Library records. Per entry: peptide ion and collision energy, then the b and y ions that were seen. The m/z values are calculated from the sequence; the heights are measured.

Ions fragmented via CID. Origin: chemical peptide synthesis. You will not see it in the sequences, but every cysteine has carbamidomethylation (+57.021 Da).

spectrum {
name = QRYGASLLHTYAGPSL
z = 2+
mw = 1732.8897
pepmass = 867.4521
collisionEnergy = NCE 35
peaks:
316.187   16 [y3+]
373.208   20 [y4+]
444.245   18 [y5+]
445.248   4 [b8++]
448.230   4 [b3+]
505.252   6 [b4+]
513.778   20 [b9++]
564.301   32 [b10++]
576.289   10 [b5+]
607.309   26 [y6+]
615.330   10 [y12++]
643.841   4 [y13++]
645.833   26 [b11++]
663.321   10 [b6+]
681.352   96 [b12++]
708.356   30 [y7+]
709.862   78 [b13++]
725.372   4 [y14++]
758.389   14 [b14++]
776.405   38 [b7+]
801.905   74 [b15++]
803.423   10 [y15++]
845.415   100 [y8+]
889.489   84 [b8+]
958.499   24 [y9+]
1026.548   78 [b9+]
1071.583   6 [y10+]
1127.596   38 [b10+]
1158.615   8 [y11+]
1229.652   4 [y12+]
1286.674   6 [y13+]
1290.659   50 [b11+]
1361.696   38 [b12+]
1418.718   32 [b13+]
1449.737   6 [y14+]
}

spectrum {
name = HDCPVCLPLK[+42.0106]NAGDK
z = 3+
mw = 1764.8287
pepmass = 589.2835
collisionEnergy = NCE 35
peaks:
255.592   1 [b4++]
262.140   3 [y2+]
305.126   9 [b5++]
319.161   4 [y3+]
337.677   3 [y6++]
385.141   26 [b6++]
390.198   5 [y4+]
413.124   6 [b3+]
441.683   40 [b7++]
442.745   100 [y8++]
490.210   10 [b8++]
499.287   22 [y9++]
504.241   17 [y5+]
510.177   8 [b4+]
546.752   11 [b9++]
579.303   19 [y10++]
609.245   15 [b5+]
628.837   2 [y11++]
631.805   27 [b10++]
674.347   13 [y6+]
677.363   1 [y12++]
688.826   4 [b11++]
724.345   12 [b12++]
752.855   26 [b13++]
757.379   2 [y13++]
769.276   38 [b6+]
787.431   7 [y7+]
810.369   12 [b14++]
814.892   1 [y14++]
882.360   49 [b7+]
884.484   100 [y8+]
997.568   8 [y9+]
1157.598   3 [y10+]
}

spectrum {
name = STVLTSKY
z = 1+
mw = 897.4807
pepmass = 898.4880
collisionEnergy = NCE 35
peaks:
288.155   16 [b3+]
310.176   38 [y2+]
397.208   78 [y3+]
401.239   41 [b4+]
498.256   100 [y4+]
502.287   65 [b5+]
589.319   47 [b6+]
611.340   88 [y5+]
710.408   39 [y6+]
717.414   59 [b7+]
811.456   3 [y7+]
}

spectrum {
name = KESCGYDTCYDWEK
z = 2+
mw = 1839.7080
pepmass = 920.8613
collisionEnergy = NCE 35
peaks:
258.145   3 [b2+]
276.155   3 [y2+]
345.177   2 [b3+]
462.235   47 [y3+]
505.208   3 [b4+]
551.202   2 [b9++]
562.229   4 [b5+]
577.262   18 [y4+]
632.734   2 [b10++]
668.761   1 [y10++]
690.248   2 [b11++]
725.292   13 [b6+]
740.325   19 [y5+]
748.776   3 [y11++]
783.287   5 [b12++]
792.292   4 [y12++]
840.319   82 [b7+]
847.809   13 [b13++]
856.814   18 [y13++]
900.356   22 [y6+]
941.367   6 [b8+]
1001.403   100 [y7+]
1101.398   10 [b9+]
1116.430   48 [y8+]
1264.461   17 [b10+]
1279.494   16 [y9+]
1336.515   36 [y10+]
1379.488   86 [b11+]
1496.546   13 [y11+]
1565.567   24 [b12+]
1583.578   45 [y12+]
1694.610   33 [b13+]
1712.620   24 [y13+]
}

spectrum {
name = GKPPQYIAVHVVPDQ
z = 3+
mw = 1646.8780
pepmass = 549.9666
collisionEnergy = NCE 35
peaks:
359.156   20 [y3+]
595.838   2 [b11++]
645.372   100 [b12++]
693.898   1 [b13++]
731.888   1 [y13++]
751.412   10 [b14++]
}

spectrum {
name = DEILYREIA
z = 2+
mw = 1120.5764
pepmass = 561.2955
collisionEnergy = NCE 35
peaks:
203.139   3 [y2+]
245.077   14 [b2+]
332.182   2 [y3+]
358.161   24 [b3+]
395.708   2 [b6++]
439.261   7 [y7++]
460.230   16 [b7++]
471.245   24 [b4+]
488.283   13 [y4+]
516.772   100 [b8++]
634.308   8 [b5+]
651.346   35 [y5+]
764.430   37 [y6+]
790.409   9 [b6+]
877.514   13 [y7+]
919.452   51 [b7+]
1032.536   4 [b8+]
}

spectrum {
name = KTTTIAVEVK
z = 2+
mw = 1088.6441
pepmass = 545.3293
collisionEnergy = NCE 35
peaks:
230.150   5 [b2+]
246.181   52 [y2+]
331.198   2 [b3+]
358.221   2 [b7++]
375.224   8 [y3+]
430.758   1 [y8++]
432.245   2 [b4+]
472.277   1 [b9++]
474.292   8 [y4+]
481.282   2 [y9++]
616.366   5 [b6+]
658.413   12 [y6+]
715.435   8 [b7+]
759.461   16 [y7+]
844.477   65 [b8+]
860.509   60 [y8+]
943.546   31 [b9+]
961.556   100 [y9+]
}

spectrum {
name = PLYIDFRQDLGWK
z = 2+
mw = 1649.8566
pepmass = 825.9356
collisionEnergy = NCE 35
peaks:
333.192   6 [y2+]
373.695   2 [y6++]
374.207   9 [b3+]
390.214   13 [y3+]
451.746   1 [y7++]
487.292   4 [b4+]
503.298   62 [y4+]
517.277   2 [b8++]
525.280   6 [y8++]
574.790   5 [b9++]
582.793   2 [y9++]
602.318   22 [b5+]
618.325   4 [y5+]
631.332   4 [b10++]
639.336   3 [y10++]
659.843   6 [b11++]
720.867   45 [y11++]
746.383   7 [y6+]
752.883   10 [b12++]
777.409   17 [y12++]
902.484   7 [y7+]
905.488   6 [b7+]
1033.547   7 [b8+]
1049.553   56 [y8+]
1148.573   100 [b9+]
1164.580   23 [y9+]
1261.658   24 [b10+]
1277.664   11 [y10+]
1318.679   24 [b11+]
1440.727   9 [y11+]
1504.758   16 [b12+]
}

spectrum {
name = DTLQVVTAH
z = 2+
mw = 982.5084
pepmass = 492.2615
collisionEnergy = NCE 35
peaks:
156.077   7 [y1+]
217.082   10 [b2+]
227.114   12 [y2+]
263.653   10 [y5++]
328.162   86 [y3+]
330.166   17 [b3+]
384.224   40 [y7++]
427.230   100 [y4+]
434.748   26 [y8++]
458.225   40 [b4+]
526.298   79 [y5+]
557.293   52 [b5+]
654.357   86 [y6+]
656.361   69 [b6+]
757.409   12 [b7+]
767.441   26 [y7+]
828.446   12 [b8+]
868.489   5 [y8+]
}

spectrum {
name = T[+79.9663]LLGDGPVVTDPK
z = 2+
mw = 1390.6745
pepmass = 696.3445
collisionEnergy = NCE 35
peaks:
244.166   38 [y2+]
295.105   14 [b2+]
329.692   2 [y6++]
359.193   19 [y3+]
378.219   2 [y7++]
408.189   55 [b3+]
460.240   42 [y4+]
464.243   9 [y9++]
465.211   19 [b4+]
492.753   57 [y10++]
549.295   46 [y11++]
559.309   38 [y5+]
580.238   31 [b5+]
605.838   8 [y12++]
637.259   19 [b6+]
658.377   16 [y6+]
734.312   6 [b7+]
755.430   27 [y7+]
812.451   72 [y8+]
833.380   7 [b8+]
927.478   25 [y9+]
932.449   14 [b9+]
984.500   100 [y10+]
1033.497   12 [b10+]
1097.584   20 [y11+]
1148.523   40 [b11+]
1210.668   2 [y12+]
1245.576   10 [b12+]
}

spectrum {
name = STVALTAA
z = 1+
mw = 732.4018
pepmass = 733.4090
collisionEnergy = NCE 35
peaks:
359.193   6 [b4+]
375.224   6 [y4+]
446.261   8 [y5+]
472.277   18 [b5+]
545.329   8 [y6+]
573.324   37 [b6+]
644.361   100 [b7+]
646.377   2 [y7+]
}

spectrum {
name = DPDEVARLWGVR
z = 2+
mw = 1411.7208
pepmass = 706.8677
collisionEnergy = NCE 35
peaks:
478.793   1 [y8++]
543.314   12 [y9++]
600.828   3 [y10++]
649.354   100 [y11++]
}

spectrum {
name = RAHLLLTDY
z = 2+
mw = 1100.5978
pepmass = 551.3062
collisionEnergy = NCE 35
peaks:
182.081   8 [y1+]
228.146   2 [b2+]
296.190   5 [b5++]
297.108   15 [y2+]
352.732   13 [b6++]
365.204   5 [b3+]
398.156   11 [y3+]
403.256   10 [b7++]
460.769   100 [b8++]
478.288   14 [b4+]
511.240   12 [y4+]
591.373   35 [b5+]
624.324   4 [y5+]
704.457   39 [b6+]
737.408   2 [y6+]
805.504   14 [b7+]
874.467   2 [y7+]
920.531   8 [b8+]
}